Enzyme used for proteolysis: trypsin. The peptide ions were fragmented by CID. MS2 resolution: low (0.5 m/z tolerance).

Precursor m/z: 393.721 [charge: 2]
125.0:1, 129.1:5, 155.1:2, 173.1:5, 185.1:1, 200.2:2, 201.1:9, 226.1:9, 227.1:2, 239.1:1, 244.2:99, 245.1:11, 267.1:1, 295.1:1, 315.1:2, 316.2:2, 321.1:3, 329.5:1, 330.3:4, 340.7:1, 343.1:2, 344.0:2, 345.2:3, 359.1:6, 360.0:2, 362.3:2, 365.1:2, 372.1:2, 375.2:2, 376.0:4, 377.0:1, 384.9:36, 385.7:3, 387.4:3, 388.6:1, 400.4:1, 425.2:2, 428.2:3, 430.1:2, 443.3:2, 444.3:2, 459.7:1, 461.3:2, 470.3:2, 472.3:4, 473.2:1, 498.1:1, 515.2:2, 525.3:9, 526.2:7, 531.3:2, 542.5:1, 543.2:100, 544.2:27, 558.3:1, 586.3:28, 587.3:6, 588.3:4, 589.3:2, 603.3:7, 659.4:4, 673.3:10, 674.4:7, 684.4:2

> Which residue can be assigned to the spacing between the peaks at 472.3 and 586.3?
Observed difference: 114.0. Matching residue: asparagine (N). Residue mass: 114.0.

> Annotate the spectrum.
y1-18 (129.1), a2 (173.1), b2 (201.1), y2-18 (226.1), y2 (244.2), y3 (359.1), y3 iso1 (360.0), precursor-18^2+ (384.9), b4 (428.2), y4 (472.3), y4 iso1 (473.2), b5-18 (525.3), b5 (543.2), b5 iso1 (544.2), y5 (586.3), y5 iso1 (587.3), y6 (673.3)

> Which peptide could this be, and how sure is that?
LSNLDPK
Chance of being right: 99%

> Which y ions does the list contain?
y2, y3, y4, y5 and y6.

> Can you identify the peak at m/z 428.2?
That peak, m/z 428.2, is b4: the first 4 residues (LSNL), charge 1+.